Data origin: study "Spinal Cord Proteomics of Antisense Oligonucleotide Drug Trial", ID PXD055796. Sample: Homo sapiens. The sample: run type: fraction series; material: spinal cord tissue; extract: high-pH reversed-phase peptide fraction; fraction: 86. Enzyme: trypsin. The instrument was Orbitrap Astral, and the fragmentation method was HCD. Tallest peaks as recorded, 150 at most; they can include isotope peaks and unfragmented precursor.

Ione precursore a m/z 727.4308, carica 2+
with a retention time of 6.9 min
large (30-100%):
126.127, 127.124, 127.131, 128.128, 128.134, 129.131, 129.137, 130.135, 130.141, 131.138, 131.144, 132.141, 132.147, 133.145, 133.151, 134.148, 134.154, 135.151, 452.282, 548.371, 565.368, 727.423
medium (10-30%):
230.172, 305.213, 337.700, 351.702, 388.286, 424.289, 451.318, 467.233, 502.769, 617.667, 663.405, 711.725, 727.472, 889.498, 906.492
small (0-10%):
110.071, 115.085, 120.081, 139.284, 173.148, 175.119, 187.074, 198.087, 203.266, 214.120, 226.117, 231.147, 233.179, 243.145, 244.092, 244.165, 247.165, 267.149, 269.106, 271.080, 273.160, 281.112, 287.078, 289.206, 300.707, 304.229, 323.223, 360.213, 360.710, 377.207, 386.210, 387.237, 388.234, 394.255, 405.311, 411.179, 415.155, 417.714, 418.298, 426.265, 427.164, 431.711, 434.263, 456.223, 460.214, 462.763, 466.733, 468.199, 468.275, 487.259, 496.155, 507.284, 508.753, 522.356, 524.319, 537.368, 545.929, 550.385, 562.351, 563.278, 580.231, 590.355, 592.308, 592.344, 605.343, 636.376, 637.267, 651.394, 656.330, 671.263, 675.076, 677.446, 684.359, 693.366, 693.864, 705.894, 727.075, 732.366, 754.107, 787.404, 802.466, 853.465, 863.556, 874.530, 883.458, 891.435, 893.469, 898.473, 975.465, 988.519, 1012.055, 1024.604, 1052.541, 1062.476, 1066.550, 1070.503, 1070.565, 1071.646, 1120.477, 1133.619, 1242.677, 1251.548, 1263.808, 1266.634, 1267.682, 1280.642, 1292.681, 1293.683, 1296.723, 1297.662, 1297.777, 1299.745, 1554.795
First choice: [+304.2071]-FIPEDPK[+304.2071], probability 90%
Modified residues: a TMTpro tag on the N-terminus and a TMTpro tag on K7
Formula: C56[13C]14H110N10[15N]4O18
Precursor error: -0.2 ppm
Intensity explained: 64%
Backbone bonds with an ion: 5 of 6
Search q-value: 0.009
Order not fixed by the main ion series: P3-E4
Peaks accounted for:
imm(F) 120.081
reporter ion 126.127
reporter ion 127.124
reporter ion 127.131
reporter ion 128.128
reporter ion 128.134
reporter ion 129.131
reporter ion 129.137
reporter ion 130.135
reporter ion 130.141
reporter ion 131.138
reporter ion 131.144
reporter ion 132.141
reporter ion 132.147
reporter ion 133.145
reporter ion 133.151
reporter ion 134.148
reporter ion 134.154
reporter ion 135.151
intact tag 305.213
a(1) 424.289
y(1) 451.318
b(1) 452.282
a(2) 537.368
y(2) 548.371
b(2) 565.368
y(3) 663.405
y(5) 889.498
b(5) 906.492